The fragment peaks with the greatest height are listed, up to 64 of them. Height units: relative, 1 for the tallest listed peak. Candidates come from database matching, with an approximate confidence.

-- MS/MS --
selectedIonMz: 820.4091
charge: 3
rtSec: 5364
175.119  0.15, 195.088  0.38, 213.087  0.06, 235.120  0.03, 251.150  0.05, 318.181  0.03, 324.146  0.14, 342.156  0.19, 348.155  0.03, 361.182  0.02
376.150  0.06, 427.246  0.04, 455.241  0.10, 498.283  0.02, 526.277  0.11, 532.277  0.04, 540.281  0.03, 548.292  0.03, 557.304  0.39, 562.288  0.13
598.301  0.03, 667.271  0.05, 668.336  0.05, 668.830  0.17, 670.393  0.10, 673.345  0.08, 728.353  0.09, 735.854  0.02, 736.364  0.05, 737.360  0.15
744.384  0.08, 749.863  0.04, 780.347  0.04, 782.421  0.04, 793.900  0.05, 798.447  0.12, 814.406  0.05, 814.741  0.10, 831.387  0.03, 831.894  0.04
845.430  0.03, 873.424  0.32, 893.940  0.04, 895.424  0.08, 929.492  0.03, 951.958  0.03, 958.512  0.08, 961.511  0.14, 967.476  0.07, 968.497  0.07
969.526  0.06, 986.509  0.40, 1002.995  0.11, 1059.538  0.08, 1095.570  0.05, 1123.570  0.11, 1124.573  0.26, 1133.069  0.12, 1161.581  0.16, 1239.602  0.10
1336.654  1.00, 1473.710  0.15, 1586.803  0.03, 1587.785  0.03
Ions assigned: 175.12 = y1 | 361.18 = y3 | 557.30 = y5 | 670.39 = y6 | 798.45 = y7 | 961.51 = y8 | 1124.57 = y9 | 1239.60 = y10 | 1336.65 = y11 | 668.83 = y11 2+ | 1473.71 = y12 | 737.36 = y12 2+ | 1586.80 = y13 | 793.90 = y13 2+ | 893.94 = y15 2+ | 967.48 = y16 2+ | 1003.00 = y17 2+ | 1059.54 = y18 2+ | 1133.07 = y19 2+ | 1161.58 = y20 2+ | 195.09 = b2 | 342.16 = b3 | 455.24 = b4 | 526.28 = b5 | 673.35 = b6 | 744.38 = b7 | 873.42 = b8 | 986.51 = b9 | 1123.57 = b10 | 562.29 = b10 2+ | 749.86 = b13 2+ | 831.39 = b14 2+ | 895.42 = b15 2+ | 951.96 = b16 2+ | 540.28 = y5-NH3 | 728.35 = y12-H2O 2+ | 324.15 = b3-H2O | 968.50 = b9-H2O | 427.25 = a4 | 498.28 = a5 | 845.43 = a8 | 958.51 = a9 | 1095.57 = a10 | 814.41 = p-H2O 3+ | 814.74 = p-NH3 3+ | 213.09 = internal PD | 235.12 = internal HP | 251.15 = internal IH | 318.18 = internal GFL | 348.16 = internal FAE | 376.15 = internal PDY | 667.27 = internal PDYYQ | 831.89 = b14 2+ isotope
Candidate peptides:
#1 HGFLAFAEIHPDYYQIPVADR - very strong, 99%
Calculated monoisotopic mass: 2458.2070 Da
Precursor mass error: -0.6 ppm
Share of listed intensity explained: 94%
Cleavages seen: 18 of 20
Measured neutral mass: 2458.205 Da
Order taken from the database: P17-V18, A19-D20

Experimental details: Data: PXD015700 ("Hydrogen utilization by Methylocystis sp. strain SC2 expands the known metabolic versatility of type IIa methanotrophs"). Species sampled: Methylocystis hydrogenophila. The sample: strain: SC2; material: cells. Digestion of the proteins employed trypsin. Recorded on Q Exactive.